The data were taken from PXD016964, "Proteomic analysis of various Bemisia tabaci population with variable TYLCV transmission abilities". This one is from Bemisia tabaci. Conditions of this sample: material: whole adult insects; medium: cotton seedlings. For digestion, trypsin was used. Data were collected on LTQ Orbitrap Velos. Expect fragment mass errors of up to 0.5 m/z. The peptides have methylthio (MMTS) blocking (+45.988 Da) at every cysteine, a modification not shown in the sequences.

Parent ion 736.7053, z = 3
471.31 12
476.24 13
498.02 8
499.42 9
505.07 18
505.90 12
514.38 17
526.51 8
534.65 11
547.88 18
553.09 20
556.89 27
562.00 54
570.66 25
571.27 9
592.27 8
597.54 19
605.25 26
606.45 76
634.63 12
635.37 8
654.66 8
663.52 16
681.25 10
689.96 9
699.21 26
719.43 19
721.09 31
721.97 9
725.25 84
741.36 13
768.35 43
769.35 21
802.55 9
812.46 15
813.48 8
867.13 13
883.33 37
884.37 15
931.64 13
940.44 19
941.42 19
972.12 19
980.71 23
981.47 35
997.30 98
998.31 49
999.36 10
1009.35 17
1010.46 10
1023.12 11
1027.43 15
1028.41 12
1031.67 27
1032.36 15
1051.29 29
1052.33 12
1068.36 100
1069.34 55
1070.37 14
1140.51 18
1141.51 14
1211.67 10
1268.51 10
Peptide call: AKLEQELQSIANDYEEVTK
P(correct): 0.99
PTMs: none
Chemical formula: C95H154N24O36
Precursor mass error: -0.8 ppm
Intensity explained: 61%
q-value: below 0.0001
From protein: Myosin tail domain-containing protein (BEMITA_LOCUS10627, A0A9P0ADE7)
Residues: 408-426
Protein's organism: Bemisia tabaci
Precursor neutral mass: 2207.094 Da
Stretches of unproven order: A1-L7
Ion assignments: 476.24 [y4+], 514.38 [b9++], 534.65 [y9++], 570.66 [b10++], 605.25 [y5+], 606.45 [b11++], 663.52 [b12++], 681.25 [b6-H2O+], 699.21 [b6+ or y12++], 721.09 [b13++], 768.35 [y6+], 769.35 [y6+ isotope], 802.55 [b14++], 812.46 [b7+], 813.48 [b7+ isotope], 867.13 [b15++], 883.33 [y7+], 884.37 [y7+ isotope], 931.64 [b16++], 940.44 [b8+], 981.47 [b17++], 997.30 [y8+], 998.31 [y8+ isotope], 1027.43 [b9+], 1028.41 [b9+ isotope], 1031.67 [b18++], 1068.36 [y9+], 1069.34 [y9+ isotope], 1140.51 [b10+], 1141.51 [b10+ isotope], 1211.67 [b11+], 1268.51 [y11+]